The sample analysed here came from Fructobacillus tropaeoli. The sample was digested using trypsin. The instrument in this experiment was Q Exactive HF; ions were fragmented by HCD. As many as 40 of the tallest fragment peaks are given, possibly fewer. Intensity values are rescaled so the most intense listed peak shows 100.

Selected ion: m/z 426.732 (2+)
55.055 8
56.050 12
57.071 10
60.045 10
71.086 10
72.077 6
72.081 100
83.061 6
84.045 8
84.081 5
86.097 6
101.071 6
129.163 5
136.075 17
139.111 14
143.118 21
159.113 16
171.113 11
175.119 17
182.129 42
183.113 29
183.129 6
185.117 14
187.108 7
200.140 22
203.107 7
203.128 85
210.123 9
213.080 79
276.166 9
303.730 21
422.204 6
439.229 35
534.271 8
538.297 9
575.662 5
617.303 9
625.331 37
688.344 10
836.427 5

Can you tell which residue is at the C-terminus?
Arginine (R)

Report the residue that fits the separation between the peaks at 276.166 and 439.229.
They sit 163.063 apart, and that matches tyrosine (Y) (residue mass 163.063).

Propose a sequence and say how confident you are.
* QVSVYTR (0.99)

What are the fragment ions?
Imm-S 60.045; Imm-V 72.081; Imm-Q-NH3 84.045; a1 101.071; Imm-Y 136.075; y1 175.119; a2 200.140; b2-H2O 210.123; y2 276.166; y3-NH3 422.204; y3 439.229; y4 538.297; y5 625.331

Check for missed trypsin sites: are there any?
None were missed.

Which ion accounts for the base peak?
The annotation at m/z 72.081 is Imm-V, which stands for the immonium ion of valine.